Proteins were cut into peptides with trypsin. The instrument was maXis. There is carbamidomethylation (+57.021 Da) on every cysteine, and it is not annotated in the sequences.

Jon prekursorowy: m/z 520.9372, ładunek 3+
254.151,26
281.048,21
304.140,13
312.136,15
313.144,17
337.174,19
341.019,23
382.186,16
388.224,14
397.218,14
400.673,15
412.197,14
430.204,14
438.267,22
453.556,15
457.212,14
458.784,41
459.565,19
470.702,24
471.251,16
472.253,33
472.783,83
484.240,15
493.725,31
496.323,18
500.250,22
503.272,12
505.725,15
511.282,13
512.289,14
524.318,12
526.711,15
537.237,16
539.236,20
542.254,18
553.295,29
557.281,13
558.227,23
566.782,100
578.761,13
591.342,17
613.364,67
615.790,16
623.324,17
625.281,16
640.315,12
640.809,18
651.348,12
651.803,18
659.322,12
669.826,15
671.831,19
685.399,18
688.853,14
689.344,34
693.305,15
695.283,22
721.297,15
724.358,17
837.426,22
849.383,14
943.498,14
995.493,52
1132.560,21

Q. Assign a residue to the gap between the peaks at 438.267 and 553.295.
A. gap=115.028; residue=aspartate (D); residue mass=115.027

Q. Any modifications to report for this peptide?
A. No modification to report.

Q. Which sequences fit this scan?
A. IAPFHGTFHDYKK [0.99]

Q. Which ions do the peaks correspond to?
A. 337.174 (y5-NH3++); 382.186 (int. PFH); 438.267 (y3+); 459.565 (y11+++); 553.295 (y4+); 566.782 (y9++); 623.324 (b6+); 640.315 (y10++); 688.853 (y11++); 724.358 (y12++); 837.426 (y6+); 995.493 (y8+); 1132.560 (y9+)